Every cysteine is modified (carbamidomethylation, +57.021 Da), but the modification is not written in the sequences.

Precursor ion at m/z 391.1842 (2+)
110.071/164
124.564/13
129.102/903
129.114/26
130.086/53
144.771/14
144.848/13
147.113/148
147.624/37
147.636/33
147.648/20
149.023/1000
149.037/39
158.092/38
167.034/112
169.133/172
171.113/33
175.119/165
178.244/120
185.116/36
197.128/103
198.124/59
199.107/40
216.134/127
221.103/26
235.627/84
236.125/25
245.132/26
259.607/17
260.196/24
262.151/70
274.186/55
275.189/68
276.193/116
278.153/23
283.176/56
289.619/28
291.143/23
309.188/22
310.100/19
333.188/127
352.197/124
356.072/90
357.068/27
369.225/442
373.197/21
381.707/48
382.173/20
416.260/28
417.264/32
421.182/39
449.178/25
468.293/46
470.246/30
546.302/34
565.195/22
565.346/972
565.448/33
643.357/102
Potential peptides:
1) (pyro)-QAEHASR - 0.90
Modified residues: cyclisation to pyroglutamate on the N-terminus; Chemical formula: C31H48N12O12; Intensity explained: 13%; Bonds covered: 4 of 6; Observed mass: 780.354 Da; Stretches of unproven order: Q1-E3
Labelled peaks: y_1 = 175.119, y_2 = 262.151, y_3 = 333.188, y_4 = 470.246, y_4^2 = 235.627, b_4 = 449.178, y_1-NH3 = 158.092, y_5-H2O^2 = 291.143, a_4 = 421.182, parent-H2O^2 = 382.173, imm H = 110.071, imm R = 129.114

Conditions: This one is from Moorella thermoacetica ATCC 39073. Enzyme: trypsin. The instrument was Orbitrap Fusion Lumos, and the fragmentation method was HCD.